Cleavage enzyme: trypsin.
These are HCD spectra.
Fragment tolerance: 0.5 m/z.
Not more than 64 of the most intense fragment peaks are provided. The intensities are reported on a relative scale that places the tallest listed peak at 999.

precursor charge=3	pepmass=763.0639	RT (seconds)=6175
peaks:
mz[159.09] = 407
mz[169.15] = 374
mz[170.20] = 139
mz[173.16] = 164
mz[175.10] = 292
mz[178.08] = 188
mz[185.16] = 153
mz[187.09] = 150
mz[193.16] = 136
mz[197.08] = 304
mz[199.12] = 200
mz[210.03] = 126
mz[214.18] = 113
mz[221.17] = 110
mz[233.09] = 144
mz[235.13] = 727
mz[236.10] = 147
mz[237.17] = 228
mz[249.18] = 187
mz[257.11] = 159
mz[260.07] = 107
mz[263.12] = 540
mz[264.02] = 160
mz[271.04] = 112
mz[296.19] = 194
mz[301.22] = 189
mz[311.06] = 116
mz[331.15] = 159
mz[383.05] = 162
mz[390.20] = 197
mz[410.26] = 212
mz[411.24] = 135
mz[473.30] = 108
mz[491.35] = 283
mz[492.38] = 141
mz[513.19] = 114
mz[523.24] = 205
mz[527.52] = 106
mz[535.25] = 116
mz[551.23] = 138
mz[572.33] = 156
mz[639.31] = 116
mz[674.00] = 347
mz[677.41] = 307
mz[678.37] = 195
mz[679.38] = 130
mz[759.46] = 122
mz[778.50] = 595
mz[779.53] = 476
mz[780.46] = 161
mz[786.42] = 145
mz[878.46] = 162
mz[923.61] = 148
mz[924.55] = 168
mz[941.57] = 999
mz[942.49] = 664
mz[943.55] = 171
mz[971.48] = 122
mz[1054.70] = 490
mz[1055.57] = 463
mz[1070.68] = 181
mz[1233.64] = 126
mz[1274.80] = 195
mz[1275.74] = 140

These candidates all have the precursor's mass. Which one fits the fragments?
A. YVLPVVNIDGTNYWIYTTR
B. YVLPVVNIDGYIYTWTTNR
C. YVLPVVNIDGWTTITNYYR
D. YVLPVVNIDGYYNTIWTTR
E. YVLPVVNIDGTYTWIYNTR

B = YVLPVVNIDGYIYTWTTNR. The b and y ion matches total 7 for A, 14 for B, 7 for C, 9 for D and 7 for E.

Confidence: firm
Annotated peaks: y1 +R = 175.10, y3 +TN = 390.20, y4 +T = 491.35, y5 +W = 677.41, y6 +T = 778.50, y7 +Y = 941.57, y8 +I = 1054.70, y10 +GY = 1274.80, b2 +YV = 263.12, b5 +LPV = 572.33, b10 = 1070.68, b11 +Y = 1233.64, b12^2+ +I = 674.00, y7-H2O = 923.61, y7-NH3 = 924.55, a2 = 235.13, b4 or y4-H2O = 473.30, imm(W) = 159.09, y7 iso1 = 942.49, y10 iso1 = 1275.74